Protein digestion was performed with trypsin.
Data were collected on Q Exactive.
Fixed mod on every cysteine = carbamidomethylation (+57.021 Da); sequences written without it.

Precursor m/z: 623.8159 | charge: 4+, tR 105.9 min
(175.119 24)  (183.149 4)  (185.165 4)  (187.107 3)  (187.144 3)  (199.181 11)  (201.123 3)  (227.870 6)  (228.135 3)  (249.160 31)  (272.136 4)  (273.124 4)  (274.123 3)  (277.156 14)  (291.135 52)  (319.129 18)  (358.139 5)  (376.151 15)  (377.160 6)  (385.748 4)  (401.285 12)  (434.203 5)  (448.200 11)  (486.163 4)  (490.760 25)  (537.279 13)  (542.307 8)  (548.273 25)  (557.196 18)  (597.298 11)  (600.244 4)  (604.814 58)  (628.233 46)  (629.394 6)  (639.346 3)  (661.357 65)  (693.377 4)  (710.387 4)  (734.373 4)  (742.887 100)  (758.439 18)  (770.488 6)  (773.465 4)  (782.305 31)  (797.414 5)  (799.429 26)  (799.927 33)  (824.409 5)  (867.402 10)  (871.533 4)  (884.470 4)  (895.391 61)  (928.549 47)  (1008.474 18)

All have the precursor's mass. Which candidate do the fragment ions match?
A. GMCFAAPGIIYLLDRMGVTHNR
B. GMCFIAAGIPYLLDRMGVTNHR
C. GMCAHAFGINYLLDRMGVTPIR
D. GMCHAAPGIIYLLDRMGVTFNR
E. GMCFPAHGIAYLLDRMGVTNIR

D

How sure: 99%
Labelled peaks: 742.89 y12++ | 661.36 y11++ | 895.39 b9 | 604.81 y10++ | 628.23 b6 | 799.93 y13++ isotope | 782.31 b8 | 249.16 IY-CO internal | 799.43 y13++ | 490.76 y8++ | 548.27 y9++ | 175.12 y1 | 1008.47 b10 | 557.20 b5 | 277.16 IY internal | 537.28 y4 | 448.20 b9++ | 867.40 a9 | 824.41 y7 | 486.16 b4 | 272.14 y2-NH3 | 734.37 y12-NH3++ | 201.12 VT internal